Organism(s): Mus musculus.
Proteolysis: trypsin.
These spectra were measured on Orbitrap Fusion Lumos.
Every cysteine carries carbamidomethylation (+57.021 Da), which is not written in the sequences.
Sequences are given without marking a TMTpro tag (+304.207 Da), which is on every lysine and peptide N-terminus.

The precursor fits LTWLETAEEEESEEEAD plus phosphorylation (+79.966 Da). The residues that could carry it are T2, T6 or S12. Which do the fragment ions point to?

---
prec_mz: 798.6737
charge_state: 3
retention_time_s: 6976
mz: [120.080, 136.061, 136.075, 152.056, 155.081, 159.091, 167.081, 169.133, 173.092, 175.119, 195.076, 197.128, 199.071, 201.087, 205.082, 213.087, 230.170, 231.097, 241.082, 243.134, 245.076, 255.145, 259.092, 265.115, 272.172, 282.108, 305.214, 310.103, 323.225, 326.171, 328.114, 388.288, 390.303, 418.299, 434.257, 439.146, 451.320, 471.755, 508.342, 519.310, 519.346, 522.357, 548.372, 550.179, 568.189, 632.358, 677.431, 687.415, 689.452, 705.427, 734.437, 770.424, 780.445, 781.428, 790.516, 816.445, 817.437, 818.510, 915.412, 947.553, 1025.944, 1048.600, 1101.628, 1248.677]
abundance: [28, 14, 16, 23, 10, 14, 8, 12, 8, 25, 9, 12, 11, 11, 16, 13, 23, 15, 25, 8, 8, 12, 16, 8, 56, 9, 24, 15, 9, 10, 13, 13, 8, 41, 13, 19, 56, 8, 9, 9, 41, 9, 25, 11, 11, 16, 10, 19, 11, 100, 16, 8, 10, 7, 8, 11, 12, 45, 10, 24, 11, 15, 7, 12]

The peptide is LTWLETAEEEES[Phospho]EEEAD; the site is S12. Ion evidence (b(6) at 1048.600 and b(8) at 1248.677) fits S12, not T6. S12 fits b(2) at 519.346, b(3) at 705.427 and b(4) at 818.510; the alternative, T2, fails to.

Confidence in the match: 0.99
Fragment assignments:
| m/z | ion |
|---|---|
| 159.091 | imm. W |
| 205.082 | y(2) |
| 305.214 | whole tag |
| 390.303 | a(1) |
| 418.299 | b(1) |
| 519.346 | b(2) |
| 677.431 | a(3) |
| 687.415 | b(3)-H2O |
| 705.427 | b(3) |
| 790.516 | a(4) |
| 818.510 | b(4) |
| 947.553 | b(5) |
| 1048.600 | b(6) |
| 1101.628 | b(7)-H2O |
| 1248.677 | b(8) |